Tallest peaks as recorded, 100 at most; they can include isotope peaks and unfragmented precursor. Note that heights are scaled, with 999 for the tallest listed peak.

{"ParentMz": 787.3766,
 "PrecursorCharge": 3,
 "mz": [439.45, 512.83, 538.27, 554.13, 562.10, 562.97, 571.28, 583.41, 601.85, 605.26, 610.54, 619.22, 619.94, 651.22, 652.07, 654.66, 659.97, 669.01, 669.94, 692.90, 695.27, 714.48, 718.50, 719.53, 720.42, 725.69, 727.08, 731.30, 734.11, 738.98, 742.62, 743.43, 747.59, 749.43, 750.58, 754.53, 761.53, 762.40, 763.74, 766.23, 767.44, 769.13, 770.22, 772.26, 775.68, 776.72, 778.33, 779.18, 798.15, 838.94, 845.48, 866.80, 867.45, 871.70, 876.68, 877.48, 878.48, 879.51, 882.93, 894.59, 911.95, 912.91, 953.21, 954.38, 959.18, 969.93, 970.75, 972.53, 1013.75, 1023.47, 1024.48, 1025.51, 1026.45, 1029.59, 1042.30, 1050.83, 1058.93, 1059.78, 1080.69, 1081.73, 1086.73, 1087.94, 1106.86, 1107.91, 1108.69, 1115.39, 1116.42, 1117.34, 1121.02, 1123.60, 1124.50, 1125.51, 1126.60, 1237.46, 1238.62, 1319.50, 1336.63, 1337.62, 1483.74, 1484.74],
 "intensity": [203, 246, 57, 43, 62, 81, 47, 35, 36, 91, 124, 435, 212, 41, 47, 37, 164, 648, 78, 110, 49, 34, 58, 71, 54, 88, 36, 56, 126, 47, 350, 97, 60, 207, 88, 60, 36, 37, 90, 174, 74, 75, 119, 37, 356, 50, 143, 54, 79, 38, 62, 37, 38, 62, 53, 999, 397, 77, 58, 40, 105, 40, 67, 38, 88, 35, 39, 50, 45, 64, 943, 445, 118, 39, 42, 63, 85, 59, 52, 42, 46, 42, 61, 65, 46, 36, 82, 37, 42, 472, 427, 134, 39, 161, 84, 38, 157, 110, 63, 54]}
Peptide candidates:
* GNYNM[Oxidation]GLTEQIVFPEIDFEK (0.99)
PTMs: oxidation on M5 | Chemical formula: C106H158N24O35S | Monoisotopic mass: 2359.1042 Da | Mass error: +1.6 ppm | Matched intensity: 55% | Bond coverage: 8 of 19 | Observed mass: 2359.108 Da | Order not fixed by the main ion series: G1-M5, G6-L7, E9-Q10, P14-I16, D17-K20
Labelled peaks: 877.48 [y7] | 1024.48 [y8] | 669.01 [b12²⁺] | 1123.60 [y9] | 1025.51 [y8 isotope] | 619.22 [b11²⁺ or y10²⁺] | 878.48 [y7 isotope] | 742.62 [b13²⁺] | 512.83 [y8²⁺] | 439.45 [y7²⁺] | 766.23 [b7] | 659.97 [b12-H2O²⁺] | 1237.46 [b11] | 1336.63 [b12] | 610.54 [b11-H2O²⁺ or y10-NH3²⁺] | 1337.62 [b12 isotope] | 911.95 [b16²⁺] | 1238.62 [b11 isotope] | 562.97 [b10²⁺] | 1483.74 [b13] | 882.93 [y15²⁺] | 538.27 [y4] | 1484.74 [b13 isotope] | 867.45 [b8] | 762.40 [y6-H2O]

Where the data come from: Species in the dataset: Bathymodiolus thermophilus and Bathymodiolus azoricus. Experimental condition: material: gill tissue. Digestion: trypsin. Low-resolution MS/MS; allow 0.5 m/z on fragment masses.